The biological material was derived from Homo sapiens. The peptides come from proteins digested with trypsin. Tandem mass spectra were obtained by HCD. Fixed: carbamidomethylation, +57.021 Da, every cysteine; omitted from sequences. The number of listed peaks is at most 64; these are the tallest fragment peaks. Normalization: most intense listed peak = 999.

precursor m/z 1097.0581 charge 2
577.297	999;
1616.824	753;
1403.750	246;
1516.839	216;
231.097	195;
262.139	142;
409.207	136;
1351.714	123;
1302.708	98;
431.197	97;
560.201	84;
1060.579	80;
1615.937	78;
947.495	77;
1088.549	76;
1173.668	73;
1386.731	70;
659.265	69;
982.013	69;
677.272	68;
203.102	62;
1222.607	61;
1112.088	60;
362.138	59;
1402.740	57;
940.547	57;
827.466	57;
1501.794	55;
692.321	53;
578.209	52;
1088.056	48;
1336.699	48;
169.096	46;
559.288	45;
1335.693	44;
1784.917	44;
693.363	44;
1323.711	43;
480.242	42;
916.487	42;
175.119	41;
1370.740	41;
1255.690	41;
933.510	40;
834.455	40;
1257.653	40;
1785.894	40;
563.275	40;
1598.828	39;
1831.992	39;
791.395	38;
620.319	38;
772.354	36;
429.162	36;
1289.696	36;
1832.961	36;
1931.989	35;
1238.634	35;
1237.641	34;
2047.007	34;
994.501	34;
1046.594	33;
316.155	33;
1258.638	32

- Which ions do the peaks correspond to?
  262.139 y2+ +DK; 409.207 y3+ +F; 480.242 y4+ +A; 577.297 y5+ +P; 692.321 y6+ +D; 791.395 y7+ +V; 947.495 y8+ +R; 1060.579 y9+ +L; 1173.668 y10+ +I; 1302.708 y11+ +E; 1403.750 y12+ +T; 1516.839 y13+ +L; 1831.992 y16+ +SEV; 916.487 y16++; 982.013 y17++ +M; 231.097 b2+ +TE; 362.138 b3+ +M; 578.209 b5+ +SE; 677.272 b6+ +V; 1402.740 b12+; 1501.794 b13+ +V; 1616.824 b14+ +D; 1784.917 b16+ +PA; 1931.989 b17+ +F; 2047.007 b18+ +D; 559.288 y5-H2O+; 1386.731 y12-NH3+; 560.201 b5-H2O+; 659.265 b6-H2O+; 772.354 b7-H2O+; 693.363 b12-NH3++; 1598.828 b14-H2O+; 203.102 a2+; 1088.056 prec-H2O++; 1088.549 prec-NH3++; 169.096 internal PA

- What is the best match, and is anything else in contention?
  TEMSEVLTEILRVDPAFDK (0.99)

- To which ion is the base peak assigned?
  m/z: 577.297 | Ion: y5+ | Description: the last 5 residues (PAFDK), charge 1+

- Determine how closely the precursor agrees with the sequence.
  Error -0.8 ppm vs. calculated m/z 1097.0590.